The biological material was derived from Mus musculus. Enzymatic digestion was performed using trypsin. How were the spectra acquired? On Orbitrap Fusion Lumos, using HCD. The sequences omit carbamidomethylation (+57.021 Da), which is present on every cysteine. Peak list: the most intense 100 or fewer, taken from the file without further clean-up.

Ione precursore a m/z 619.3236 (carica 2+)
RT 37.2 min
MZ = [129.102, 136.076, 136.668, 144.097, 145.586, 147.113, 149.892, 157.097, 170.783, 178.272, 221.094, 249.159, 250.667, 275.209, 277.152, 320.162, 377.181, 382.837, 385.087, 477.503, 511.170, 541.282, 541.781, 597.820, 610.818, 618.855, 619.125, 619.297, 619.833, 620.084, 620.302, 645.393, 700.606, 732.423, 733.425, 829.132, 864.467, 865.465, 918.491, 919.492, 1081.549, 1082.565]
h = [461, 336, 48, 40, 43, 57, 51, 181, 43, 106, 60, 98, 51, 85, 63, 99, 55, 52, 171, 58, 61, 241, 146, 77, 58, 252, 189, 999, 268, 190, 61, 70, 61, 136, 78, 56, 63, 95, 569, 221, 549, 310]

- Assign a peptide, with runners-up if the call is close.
  (+43.01)-IYGESAEAVKK, fairly high, 85%

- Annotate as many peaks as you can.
  m/z 129.102: a1
m/z 136.076: immonium Y
m/z 147.113: y1
m/z 157.097: b1
m/z 221.094: int YG
m/z 275.209: y2
m/z 320.162: b2
m/z 377.181: b3
m/z 541.282: y10(2+)
m/z 541.781: y10(2+)+i
m/z 610.818: p-NH3(2+)
m/z 645.393: y6
m/z 732.423: y7
m/z 733.425: y7+i
m/z 918.491: y9
m/z 919.492: y9+i
m/z 1081.549: y10

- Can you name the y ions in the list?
  y1, y2, y6, y7, y9 and y10.